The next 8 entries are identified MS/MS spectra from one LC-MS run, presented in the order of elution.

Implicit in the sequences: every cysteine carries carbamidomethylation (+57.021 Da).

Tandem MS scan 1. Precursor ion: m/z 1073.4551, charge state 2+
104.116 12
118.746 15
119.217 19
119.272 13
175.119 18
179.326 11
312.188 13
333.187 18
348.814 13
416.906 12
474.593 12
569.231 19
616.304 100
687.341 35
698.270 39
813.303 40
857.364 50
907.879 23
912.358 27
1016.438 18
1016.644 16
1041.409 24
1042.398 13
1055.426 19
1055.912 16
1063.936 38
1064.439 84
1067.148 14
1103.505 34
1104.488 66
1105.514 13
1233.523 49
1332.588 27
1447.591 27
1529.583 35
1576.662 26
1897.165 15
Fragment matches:
* 175.119 = y1 +R
* 333.187 = y3 +SA
* 616.304 = y6 +PGE
* 687.341 = y7 +A
* 1104.488 = y11
* 1233.523 = y12 +E
* 1332.588 = y13 +V
* 1576.662 = y15 +ED
* 857.364 = y16(2+) +H
* 907.879 = y17(2+) +T
* 569.231 = b5
* 698.270 = b6 +E
* 813.303 = b7 +D
* 912.358 = b8 +V
* 1041.409 = b9 +E
* 1529.583 = b14
* 1063.936 = precursor-18(2+)
* 1064.439 = precursor-17(2+)
Candidates: {"NSETHEDVESSNEAPGESAR picked at isotope +1": 0.99}

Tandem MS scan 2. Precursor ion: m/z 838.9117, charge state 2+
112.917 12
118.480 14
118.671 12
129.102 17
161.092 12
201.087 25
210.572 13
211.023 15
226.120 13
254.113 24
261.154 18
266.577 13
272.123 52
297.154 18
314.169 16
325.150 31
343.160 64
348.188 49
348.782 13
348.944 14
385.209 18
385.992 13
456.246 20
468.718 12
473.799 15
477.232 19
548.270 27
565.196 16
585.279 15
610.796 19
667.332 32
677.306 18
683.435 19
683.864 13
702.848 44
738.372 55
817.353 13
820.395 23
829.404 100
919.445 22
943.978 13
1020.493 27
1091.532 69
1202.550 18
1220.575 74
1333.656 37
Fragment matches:
* 261.154 = y3 +GGK
* 348.188 = y4 +S
* 477.232 = y5 +E
* 548.270 = y6 +A
* 677.306 = y7 +E
* 919.445 = y9 +NK
* 1020.493 = y10 +T
* 1091.532 = y11 +A
* 1220.575 = y12 +E
* 610.796 = y12(2+)
* 1333.656 = y13 +L
* 667.332 = y13(2+)
* 702.848 = y14(2+) +A
* 738.372 = y15(2+) +A
* 201.087 = b2 +EA
* 272.123 = b3 +A
* 343.160 = b4 +A
* 456.246 = b5 +L
* 585.279 = b6 +E
* 129.102 = y1-18
* 1202.550 = y12-18
* 254.113 = b3-18
* 325.150 = b4-18
* 829.404 = precursor-18(2+)
* 314.169 = internal ALE
* 385.209 = internal AALE
Candidates: {"EAAALEATNKEAESGGK picked at isotope +1": 0.99}

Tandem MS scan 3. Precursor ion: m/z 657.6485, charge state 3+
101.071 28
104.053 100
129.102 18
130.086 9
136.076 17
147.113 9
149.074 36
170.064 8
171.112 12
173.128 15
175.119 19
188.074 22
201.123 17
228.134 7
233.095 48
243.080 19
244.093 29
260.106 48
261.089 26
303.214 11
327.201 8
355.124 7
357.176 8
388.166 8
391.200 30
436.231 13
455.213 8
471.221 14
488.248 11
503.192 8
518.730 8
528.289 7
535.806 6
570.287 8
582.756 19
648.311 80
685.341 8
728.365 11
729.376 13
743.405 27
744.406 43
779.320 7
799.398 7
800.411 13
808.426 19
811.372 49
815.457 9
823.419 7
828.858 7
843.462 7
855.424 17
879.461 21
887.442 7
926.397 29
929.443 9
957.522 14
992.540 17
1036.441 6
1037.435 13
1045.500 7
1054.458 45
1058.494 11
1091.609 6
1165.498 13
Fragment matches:
* 147.113 = y1 +K
* 391.200 = y3 +PM(+15.99)
* 808.426 = y7
* 879.461 = y8 +A
* 992.540 = y9 +I
* 1091.609 = y10 +V
* 570.287 = y16(3+)
* 261.089 = b2 +ME
* 129.102 = y1-18
* 130.086 = y1-17
* 327.201 = y3-64
* 815.457 = y8-64
* 243.080 = b2-18
* 233.095 = a2
* 101.071 = imm(Q)
* 104.053 = imm(M)
Candidates: {"METDDSAQVIASTTKPM(+15.99)K picked at isotope +2": 0.85}

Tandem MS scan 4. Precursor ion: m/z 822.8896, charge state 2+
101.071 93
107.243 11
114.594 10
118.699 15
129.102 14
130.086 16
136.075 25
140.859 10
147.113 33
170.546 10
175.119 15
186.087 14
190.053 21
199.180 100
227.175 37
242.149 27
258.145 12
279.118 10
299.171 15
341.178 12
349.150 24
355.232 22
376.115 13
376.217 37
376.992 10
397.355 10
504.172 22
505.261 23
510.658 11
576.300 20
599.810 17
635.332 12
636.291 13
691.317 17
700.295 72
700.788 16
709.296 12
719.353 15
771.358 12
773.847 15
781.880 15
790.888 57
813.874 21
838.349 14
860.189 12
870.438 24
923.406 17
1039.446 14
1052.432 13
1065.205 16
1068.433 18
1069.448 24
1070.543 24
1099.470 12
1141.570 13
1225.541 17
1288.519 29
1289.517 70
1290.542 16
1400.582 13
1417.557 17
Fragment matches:
* 147.113 = y1 +K
* 376.217 = y3 +TQ
* 505.261 = y4 +E
* 576.300 = y5 +A
* 691.317 = y6 +D
* 838.349 = y7 +M(+15.99)
* 1068.433 = y9 +ET
* 1288.519 = y11 +GY
* 227.175 = b2 +LL
* 355.232 = b3 +Q
* 129.102 = y1-18
* 130.086 = y1-17
* 258.145 = y2-17
* 700.295 = y12-17(2+)
* 199.180 = a2
* 299.171 = internal LQG
* 349.150 = internal QGY
* 101.071 = imm(Q)
* 136.075 = imm(Y)
* 1289.517 = y11 13C
Candidates: {"LLQGYETM(+15.99)DAETQK picked at isotope +2": 0.99}

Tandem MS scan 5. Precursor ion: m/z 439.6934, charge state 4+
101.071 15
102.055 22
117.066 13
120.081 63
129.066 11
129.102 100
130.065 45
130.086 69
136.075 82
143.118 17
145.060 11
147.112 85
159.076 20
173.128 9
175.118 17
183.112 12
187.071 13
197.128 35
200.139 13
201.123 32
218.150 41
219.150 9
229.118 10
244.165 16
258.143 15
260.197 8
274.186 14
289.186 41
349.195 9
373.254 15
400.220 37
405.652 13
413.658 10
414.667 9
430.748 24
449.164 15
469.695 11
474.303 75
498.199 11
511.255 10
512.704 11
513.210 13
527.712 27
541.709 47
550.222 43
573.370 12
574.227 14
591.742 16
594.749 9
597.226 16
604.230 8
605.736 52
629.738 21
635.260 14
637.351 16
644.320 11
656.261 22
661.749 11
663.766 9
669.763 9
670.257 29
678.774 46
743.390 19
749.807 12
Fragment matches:
* 147.112 = y1 +K
* 218.150 = y2 +A
* 289.186 = y3 +A
* 469.695 = y8(2+)
* 513.210 = y9(2+) +S
* 594.749 = y10(2+) +Y
* 749.807 = y12(2+) +YF
* 145.060 = b2 +SG
* 258.143 = b3 +I
* 129.102 = y1-18
* 130.086 = y1-17
* 200.139 = y2-18
* 201.123 = y2-17
* 400.220 = y4-17
* 117.066 = a2
* 101.071 = imm(Q)
* 102.055 = imm(E)
* 120.081 = imm(F)
* 136.075 = imm(Y)
Candidates: {"SGIYFYSPEQEQAAK with a calcium ion in place of two protons (+37.947 Da) (unlocalised)": 0.90}

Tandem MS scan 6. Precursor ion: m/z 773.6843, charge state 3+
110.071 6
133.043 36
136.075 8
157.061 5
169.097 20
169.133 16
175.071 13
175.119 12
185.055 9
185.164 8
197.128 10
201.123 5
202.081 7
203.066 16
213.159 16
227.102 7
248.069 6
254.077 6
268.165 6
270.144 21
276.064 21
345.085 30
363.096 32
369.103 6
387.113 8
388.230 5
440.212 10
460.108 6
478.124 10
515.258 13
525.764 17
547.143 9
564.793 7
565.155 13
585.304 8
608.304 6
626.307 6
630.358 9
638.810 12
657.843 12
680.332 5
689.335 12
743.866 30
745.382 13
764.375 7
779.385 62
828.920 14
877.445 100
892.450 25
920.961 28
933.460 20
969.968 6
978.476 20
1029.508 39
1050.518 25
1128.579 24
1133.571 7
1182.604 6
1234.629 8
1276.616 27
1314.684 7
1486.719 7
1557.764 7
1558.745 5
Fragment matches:
* 175.119 = y1 +R
* 388.230 = y4 +AAA
* 630.358 = y6 +EI
* 745.382 = y7 +D
* 892.450 = y8 +F
* 1029.508 = y9 +H
* 515.258 = y9(2+)
* 1128.579 = y10 +V
* 564.793 = y10(2+)
* 1314.684 = y12 +SV
* 657.843 = y12(2+)
* 1486.719 = y14 +GD
* 743.866 = y14(2+)
* 1557.764 = y15 +A
* 779.385 = y15(2+)
* 828.920 = y16(2+) +V
* 877.445 = y17(2+) +P
* 920.961 = y18(2+) +S
* 978.476 = y19(2+) +D
* 203.066 = b2 +DS
* 363.096 = b3 +C
* 478.124 = b4 +D
* 565.155 = b5 +S
* 969.968 = y19-17(2+)
* 185.055 = b2-18
* 345.085 = b3-18
* 460.108 = b4-18
* 547.143 = b5-18
* 175.071 = a2
* 169.133 = internal PV-28
* 197.128 = internal PV
* 248.069 = internal SC
* 268.165 = internal PVA
* 276.064 = internal CD
* 440.212 = internal PVAGD
* 110.071 = imm(H)
* 133.043 = imm(C(cam))
Candidates: {"DSCDSPVAGDSVVHFDEIAAAR picked at isotope +1": 0.99}

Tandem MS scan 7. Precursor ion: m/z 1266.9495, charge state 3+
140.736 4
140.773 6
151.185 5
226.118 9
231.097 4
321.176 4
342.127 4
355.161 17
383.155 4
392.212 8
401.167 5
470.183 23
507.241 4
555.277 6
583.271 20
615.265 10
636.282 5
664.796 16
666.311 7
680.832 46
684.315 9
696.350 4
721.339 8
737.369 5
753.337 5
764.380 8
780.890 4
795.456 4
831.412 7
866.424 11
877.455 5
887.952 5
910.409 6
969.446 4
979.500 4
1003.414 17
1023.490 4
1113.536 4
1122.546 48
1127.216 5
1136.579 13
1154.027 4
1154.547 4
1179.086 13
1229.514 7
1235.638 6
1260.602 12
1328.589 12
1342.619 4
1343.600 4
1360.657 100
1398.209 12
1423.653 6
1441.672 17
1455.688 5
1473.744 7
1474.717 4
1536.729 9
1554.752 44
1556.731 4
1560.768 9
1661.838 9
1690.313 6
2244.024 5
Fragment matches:
* 321.176 = y3 +SSK
* 392.212 = y4 +A
* 507.241 = y5 +D
* 636.282 = y6 +E
* 764.380 = y7 +K
* 877.455 = y8 +I
* 1360.657 = y12
* 680.832 = y12(2+)
* 1473.744 = y13 +I
* 737.369 = y13(2+)
* 1560.768 = y14 +S
* 780.890 = y14(2+)
* 1661.838 = y15 +T
* 831.412 = y15(2+)
* 887.952 = y16(2+) +I
* 1122.546 = y20(2+)
* 1179.086 = y21(2+) +L
* 1235.638 = y22(2+) +I
* 1398.209 = y25(2+) +PEV
* 1690.313 = y30(2+)
* 231.097 = b2 +ET
* 1003.414 = b9
* 1229.514 = b11 +PE
* 615.265 = b11(2+)
* 1328.589 = b12 +V
* 664.796 = b12(2+)
* 1441.672 = b13 +I
* 721.339 = b13(2+)
* 1554.752 = b14 +L
* 1113.536 = y20-18(2+)
* 401.167 = b4-18
* 1423.653 = b13-18
* 1536.729 = b14-18
* 1154.027 = b21-18(2+)
* 1154.547 = b21-17(2+)
* 1260.602 = precursor-18(3+)
* 226.118 = internal PQ
* 342.127 = internal PED
* 355.161 = internal PQE
* 583.271 = internal PQEDI
* 684.315 = internal PQEDIT
Candidates: {"ETSTPEDKDPEVILPQEDITSIPQEEIKEDASSK picked at isotope +1": 0.99}

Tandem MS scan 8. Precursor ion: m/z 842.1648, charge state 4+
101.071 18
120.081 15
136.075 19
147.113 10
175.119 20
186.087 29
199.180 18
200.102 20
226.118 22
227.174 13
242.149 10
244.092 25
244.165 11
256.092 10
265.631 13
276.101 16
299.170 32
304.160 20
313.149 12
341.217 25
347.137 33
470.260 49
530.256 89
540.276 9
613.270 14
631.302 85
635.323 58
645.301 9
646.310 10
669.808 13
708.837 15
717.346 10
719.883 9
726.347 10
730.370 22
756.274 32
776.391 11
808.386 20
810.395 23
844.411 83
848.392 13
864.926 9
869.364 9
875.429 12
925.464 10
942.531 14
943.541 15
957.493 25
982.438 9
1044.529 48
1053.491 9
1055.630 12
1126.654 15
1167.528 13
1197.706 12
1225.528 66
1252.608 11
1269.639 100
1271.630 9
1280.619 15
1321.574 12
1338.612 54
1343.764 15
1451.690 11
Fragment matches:
* 175.119 = y1 +R
* 304.160 = y2 +E
* 530.256 = y4 +PE
* 265.631 = y4(2+)
* 631.302 = y5 +T
* 730.370 = y6 +V
* 844.411 = y7 +N
* 957.493 = y8 +I
* 1044.529 = y9 +S
* 1269.639 = y11 +PQ
* 635.323 = y11(2+)
* 708.837 = y12(2+) +M(+15.99)
* 808.386 = y15(2+) +AGA
* 864.926 = y16(2+) +L
* 227.174 = b2 +LI
* 341.217 = b3 +N
* 470.260 = b4 +E
* 810.395 = b8
* 1225.528 = b13
* 1338.612 = b14 +L
* 1451.690 = b15 +L
* 1252.608 = y11-17
* 776.391 = y15-64(2+)
* 1321.574 = b14-17
* 199.180 = a2
* 186.087 = internal GQ
* 200.102 = internal AGA
* 226.118 = internal PQ
* 242.149 = internal QL
* 244.092 = internal NE
* 276.101 = internal GAM(+15.99)
* 299.170 = internal LGQ
* 313.149 = internal PQS
* 347.137 = internal AGAM(+15.99)
* 540.276 = internal PQSIN
* 101.071 = imm(Q)
Candidates: {"LINEPGGEGGEGDLLGQLAGAM(+15.99)PQSINVTPEER picked at isotope +1": 0.99}

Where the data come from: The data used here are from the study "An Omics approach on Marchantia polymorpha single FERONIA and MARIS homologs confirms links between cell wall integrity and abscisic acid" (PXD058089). The sample originates from Marchantia polymorpha. Conditions of this sample: run type: fraction series; material: thallus with rhizoids; pooled conditions: Tak-1, Tak-2, Mpfer-1, Mpmri-1; extract: strong cation exchange fractionation; fraction: SCX fraction 5. Cleaved with trypsin. The fragmentation method was HCD, and the measurements were made on Q Exactive Plus.